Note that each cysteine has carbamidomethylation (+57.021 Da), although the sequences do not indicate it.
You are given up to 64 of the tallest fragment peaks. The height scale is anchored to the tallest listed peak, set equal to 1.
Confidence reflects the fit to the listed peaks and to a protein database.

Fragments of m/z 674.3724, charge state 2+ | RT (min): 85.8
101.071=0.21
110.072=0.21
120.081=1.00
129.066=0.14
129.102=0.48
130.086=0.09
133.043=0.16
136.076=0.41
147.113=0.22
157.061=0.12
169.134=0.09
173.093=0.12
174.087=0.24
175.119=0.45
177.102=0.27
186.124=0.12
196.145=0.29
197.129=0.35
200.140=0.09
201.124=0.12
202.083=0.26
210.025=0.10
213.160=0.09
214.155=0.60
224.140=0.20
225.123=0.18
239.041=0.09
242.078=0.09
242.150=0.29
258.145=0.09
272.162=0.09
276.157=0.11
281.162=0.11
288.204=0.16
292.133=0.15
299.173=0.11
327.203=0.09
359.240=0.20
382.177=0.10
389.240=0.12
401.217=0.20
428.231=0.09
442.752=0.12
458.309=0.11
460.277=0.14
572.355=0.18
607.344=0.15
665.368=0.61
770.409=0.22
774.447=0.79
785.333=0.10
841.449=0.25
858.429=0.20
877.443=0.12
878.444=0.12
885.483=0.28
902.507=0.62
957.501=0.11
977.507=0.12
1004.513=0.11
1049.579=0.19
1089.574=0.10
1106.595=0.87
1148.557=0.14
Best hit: QLGFQTTNVALR
Probability correct: 0.99
Not ruled out: none
PTMs: none
Molecular formula: C59H98N18O18
Calculated monoisotopic mass: 1346.7306 Da
Order not shown by the fragments: Q1-L2
Labelled peaks: imm F (120.081), y10 (1106.595), y7 (774.447), y8 (902.507), p-H2O++ (665.368), a2 (214.155), y1 (175.119), b2 (242.150), y8-NH3 (885.483), a1 (101.071), b2-H2O (224.140), y3 (359.240), y9 (1049.579), b2-NH3 (225.123), y5 (572.355), y2 (288.204), y8-H2O++ (442.752), b3-H2O (281.162), b3 (299.173), y4 (458.309), y10-NH3 (1089.574), b4-H2O (428.231)

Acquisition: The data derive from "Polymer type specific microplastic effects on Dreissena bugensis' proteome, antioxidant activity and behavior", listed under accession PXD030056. This sample is of Dreissena rostriformis bugensis origin. Conditions of this sample: material: digestive gland. Peptides were generated by digestion with trypsin. The experiment used Q Exactive HF-X as its mass spectrometer.